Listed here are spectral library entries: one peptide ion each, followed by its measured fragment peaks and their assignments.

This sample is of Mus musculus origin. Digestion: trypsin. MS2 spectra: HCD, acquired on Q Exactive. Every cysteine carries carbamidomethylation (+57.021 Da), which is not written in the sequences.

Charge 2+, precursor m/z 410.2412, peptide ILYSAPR
(69.071, 3)
(70.066, 5) immonium P
(72.082, 10)
(84.045, 4)
(84.082, 3)
(86.097, 100) immonium L/I
(87.056, 3)
(88.040, 3)
(101.072, 2)
(112.087, 2) immonium R-NH3
(120.082, 3)
(136.076, 11) immonium Y
(158.093, 2) y1-NH3
(175.119, 9) y1
(182.129, 2)
(183.113, 3)
(199.181, 39) a2
(201.124, 3)
(212.141, 2)
(227.176, 13) b2
(229.118, 5)
(255.146, 12) y2-NH3
(272.172, 14) y2
(326.184, 2) y3-NH3
(342.203, 3)
(343.209, 4) y3
(346.184, 5)
(430.242, 14) y4
(529.240, 2)
(593.306, 37) y5
(706.390, 6) y6
Estimated probability: 99%